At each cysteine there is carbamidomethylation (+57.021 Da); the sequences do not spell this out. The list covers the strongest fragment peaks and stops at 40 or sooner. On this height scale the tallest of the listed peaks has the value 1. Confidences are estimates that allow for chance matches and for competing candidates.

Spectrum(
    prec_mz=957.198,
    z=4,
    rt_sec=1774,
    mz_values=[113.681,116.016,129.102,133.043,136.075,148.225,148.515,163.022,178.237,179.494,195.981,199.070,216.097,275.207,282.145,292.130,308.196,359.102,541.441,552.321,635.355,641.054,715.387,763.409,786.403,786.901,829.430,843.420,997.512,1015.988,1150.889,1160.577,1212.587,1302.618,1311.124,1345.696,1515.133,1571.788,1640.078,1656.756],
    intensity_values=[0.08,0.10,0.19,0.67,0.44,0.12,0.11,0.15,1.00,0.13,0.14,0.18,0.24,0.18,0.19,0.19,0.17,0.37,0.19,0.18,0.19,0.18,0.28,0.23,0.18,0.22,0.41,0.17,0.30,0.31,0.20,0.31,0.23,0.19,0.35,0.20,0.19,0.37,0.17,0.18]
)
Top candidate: DTCPPLMLYNPTTYQMDVNPEGKYSFGATCVKK - very likely
PTMs: only the fixed ones
Calculated mass: 3824.7558 Da
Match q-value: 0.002
Protein match: Epidermal growth factor receptor (EGFR, P00533)
Position in protein: 262-294
Order not shown by the fragments: D1-N10, P11-Q15, M16-V18, P20-E21, G22-K23, S25-F26, G27-A28, T29-V31
Fragment assignments: 275.207 (y2), 635.355 (y5), 763.409 (y7), 997.512 (y9), 1160.577 (y10), 1345.696 (y12), 1571.788 (y14), 786.403 (y14^2), 843.420 (y15^2), 1015.988 (y18^2), 1311.124 (y23^2), 129.102 (y1-H2O), 1302.618 (y23-NH3^2), 199.070 (b2-H2O), 359.102 (b3-H2O), 292.130 (internal-YQ), 308.196 (internal-PPL), 552.321 (internal-PPLML), 715.387 (internal-PPLMLY), 133.043 (C(cam) immonium), 136.075 (Y immonium), 786.901 (y14^2 M+1)

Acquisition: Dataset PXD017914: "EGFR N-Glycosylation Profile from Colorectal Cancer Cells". Source organism: Homo sapiens. Sample conditions: material: EGFR immunoprecipitate from colorectal cancer cells (in-gel digest); extract: EGFR immunoprecipitation, ~170 kDa gel band. Enzyme used for proteolysis: trypsin. Instrument: Orbitrap Fusion; fragmentation: HCD.